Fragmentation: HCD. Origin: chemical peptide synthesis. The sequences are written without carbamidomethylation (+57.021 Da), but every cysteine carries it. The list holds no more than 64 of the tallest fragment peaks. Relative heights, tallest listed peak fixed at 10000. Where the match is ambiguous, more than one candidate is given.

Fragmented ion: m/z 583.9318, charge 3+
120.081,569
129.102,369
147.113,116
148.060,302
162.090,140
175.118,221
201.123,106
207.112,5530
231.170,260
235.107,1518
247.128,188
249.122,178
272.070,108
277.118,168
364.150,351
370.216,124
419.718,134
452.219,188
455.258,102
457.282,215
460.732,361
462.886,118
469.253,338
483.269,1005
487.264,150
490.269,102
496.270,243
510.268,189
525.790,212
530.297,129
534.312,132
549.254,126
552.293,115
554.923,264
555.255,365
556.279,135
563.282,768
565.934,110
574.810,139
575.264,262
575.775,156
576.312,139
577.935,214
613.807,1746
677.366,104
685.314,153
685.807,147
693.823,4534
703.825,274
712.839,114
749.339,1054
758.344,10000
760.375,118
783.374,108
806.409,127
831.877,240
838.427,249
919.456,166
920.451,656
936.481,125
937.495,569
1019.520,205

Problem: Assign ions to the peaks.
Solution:
mz,ion
175.12,y1 +R
483.27,y8^2+
563.28,y9^2+ +C
613.81,y10^2+ +T
693.82,y11^2+ +C
462.89,y11^3+
758.34,y12^2+ +E
831.88,y13^2+ +F
554.92,y13^3+
235.11,b2 +SF
364.15,b3 +E
685.31,y11-NH3^2+
749.34,y12-H2O^2+
207.11,a2
249.12,int FE-CO
277.12,int FE
120.08,immonium F
555.26,y13^3+ 13C

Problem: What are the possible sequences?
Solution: {"SFECTCPRGFYGLR": "99%"}